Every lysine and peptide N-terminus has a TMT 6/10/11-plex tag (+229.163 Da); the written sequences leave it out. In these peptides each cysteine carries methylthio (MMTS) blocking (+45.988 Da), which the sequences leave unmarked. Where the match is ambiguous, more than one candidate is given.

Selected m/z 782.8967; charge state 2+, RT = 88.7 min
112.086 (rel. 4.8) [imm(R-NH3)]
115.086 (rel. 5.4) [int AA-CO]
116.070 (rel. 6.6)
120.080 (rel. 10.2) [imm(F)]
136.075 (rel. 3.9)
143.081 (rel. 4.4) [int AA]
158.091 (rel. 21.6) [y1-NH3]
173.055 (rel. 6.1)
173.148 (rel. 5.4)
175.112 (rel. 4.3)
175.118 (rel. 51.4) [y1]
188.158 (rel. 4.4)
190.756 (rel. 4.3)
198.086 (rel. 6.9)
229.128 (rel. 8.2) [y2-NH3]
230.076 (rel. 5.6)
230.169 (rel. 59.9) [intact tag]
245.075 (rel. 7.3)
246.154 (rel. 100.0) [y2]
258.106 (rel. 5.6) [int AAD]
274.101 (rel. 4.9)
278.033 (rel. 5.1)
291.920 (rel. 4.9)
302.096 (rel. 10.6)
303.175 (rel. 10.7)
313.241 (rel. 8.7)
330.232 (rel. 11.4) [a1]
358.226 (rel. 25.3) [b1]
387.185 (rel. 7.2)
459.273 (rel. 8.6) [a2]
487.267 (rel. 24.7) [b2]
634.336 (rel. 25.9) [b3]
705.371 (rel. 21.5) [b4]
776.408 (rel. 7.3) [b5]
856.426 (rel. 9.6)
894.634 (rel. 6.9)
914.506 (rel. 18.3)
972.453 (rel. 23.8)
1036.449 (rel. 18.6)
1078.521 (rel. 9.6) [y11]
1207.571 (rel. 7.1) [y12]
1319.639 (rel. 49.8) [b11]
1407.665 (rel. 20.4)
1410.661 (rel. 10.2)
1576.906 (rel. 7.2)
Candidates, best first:
1) QEFAASQAAADAR (99%)
Mods: only the fixed ones | Elemental formula: C63[13C]4H106N19[15N]O23 | Error: -3.6 ppm | Intensity explained: 68% | Bond coverage: 7 of 12 | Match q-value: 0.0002

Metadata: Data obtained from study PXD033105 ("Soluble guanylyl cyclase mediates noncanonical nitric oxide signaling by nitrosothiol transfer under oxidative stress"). Species in the dataset: Mus musculus and Rattus norvegicus. Proteolytic enzyme: trypsin. Recorded on Q Exactive HF.